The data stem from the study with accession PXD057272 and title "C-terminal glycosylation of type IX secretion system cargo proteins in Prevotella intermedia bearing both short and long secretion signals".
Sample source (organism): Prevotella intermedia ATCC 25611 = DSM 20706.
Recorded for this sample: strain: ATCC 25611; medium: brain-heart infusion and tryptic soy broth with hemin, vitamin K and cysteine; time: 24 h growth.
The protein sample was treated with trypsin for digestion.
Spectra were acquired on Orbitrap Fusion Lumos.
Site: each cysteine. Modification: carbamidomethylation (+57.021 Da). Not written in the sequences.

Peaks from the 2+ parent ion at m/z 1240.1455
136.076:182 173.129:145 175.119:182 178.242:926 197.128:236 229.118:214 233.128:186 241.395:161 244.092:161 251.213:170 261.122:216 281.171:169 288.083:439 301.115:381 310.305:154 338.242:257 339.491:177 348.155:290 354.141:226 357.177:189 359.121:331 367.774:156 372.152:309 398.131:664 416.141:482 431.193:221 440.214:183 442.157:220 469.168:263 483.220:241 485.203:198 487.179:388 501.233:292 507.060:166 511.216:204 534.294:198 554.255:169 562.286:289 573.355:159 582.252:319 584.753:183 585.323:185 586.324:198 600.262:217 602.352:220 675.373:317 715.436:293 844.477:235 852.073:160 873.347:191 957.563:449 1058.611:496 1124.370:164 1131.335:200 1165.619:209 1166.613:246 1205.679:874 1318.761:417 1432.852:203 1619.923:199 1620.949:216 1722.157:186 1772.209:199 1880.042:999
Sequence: GAGDDIAPYSTLIFTLELQDIVK
ID confidence: 98%
Runners-up: none found
PTMs: none | Error: -5.2 ppm | Backbone bonds with an ion: 11 of 22 | Neutral mass: 2478.276 Da | Order not fixed by the main ion series: G1-D4, I6-A7, P8-Y9, S10-L12, Q19-K23
Fragment assignments: 602.352 = y5 | 715.436 = y6 | 844.477 = y7 | 957.563 = y8 | 1058.611 = y9 | 1205.679 = y10 | 1318.761 = y11 | 1619.923 = y14 | 1880.042 = y16 | 301.115 = b4 | 416.141 = b5 | 600.262 = b7 | 585.323 = y5-NH3 | 398.131 = b5-H2O | 511.216 = b6-H2O | 582.252 = b7-H2O | 244.092 = int(AGD) | 288.083 = int(GDD) | 348.155 = int(PYS) | 357.177 = int(LQD) | 359.121 = int(AGDD) | 562.286 = int(PYSTL) | 675.373 = int(PYSTLI) | 136.076 = imm. Y